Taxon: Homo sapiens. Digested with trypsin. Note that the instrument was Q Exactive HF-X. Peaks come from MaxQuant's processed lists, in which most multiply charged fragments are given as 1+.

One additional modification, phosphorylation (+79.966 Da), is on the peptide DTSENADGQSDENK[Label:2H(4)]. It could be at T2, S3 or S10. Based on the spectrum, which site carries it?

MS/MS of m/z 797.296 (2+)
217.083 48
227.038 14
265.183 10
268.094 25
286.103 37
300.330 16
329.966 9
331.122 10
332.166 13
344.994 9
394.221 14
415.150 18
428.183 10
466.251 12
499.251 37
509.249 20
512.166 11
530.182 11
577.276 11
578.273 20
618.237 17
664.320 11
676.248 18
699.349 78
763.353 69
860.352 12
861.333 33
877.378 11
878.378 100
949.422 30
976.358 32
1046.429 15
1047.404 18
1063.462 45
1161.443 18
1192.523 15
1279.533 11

Localization to S10 is in line with y7 at 861.333, y8 at 976.358 and y9 at 1047.404; localization to S3 is not. The fragment evidence, b2 at 217.083, y7 at 861.333 and y8 at 976.358, agrees with S10 but not with T2. The site is S10, and the peptide is written DTSENADGQS[Phospho]DENK[Label:2H(4)].

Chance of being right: 99%
Peak labels: 217.083 = b2, 265.183 = y2, 286.103 = b3-H2O, 394.221 = y3, 415.150 = b4-H2O, 509.249 = y4, 530.182 = b5-NH3, 578.273 = y5-H3PO4, 618.237 = b6, 676.248 = y5, 763.353 = y7-H3PO4, 861.333 = y7, 878.378 = y8-H3PO4, 949.422 = y9-H3PO4, 976.358 = y8, 1047.404 = y9, 1063.462 = y10-H3PO4, 1161.443 = y10, 1192.523 = y11-H3PO4, 1279.533 = y12-H3PO4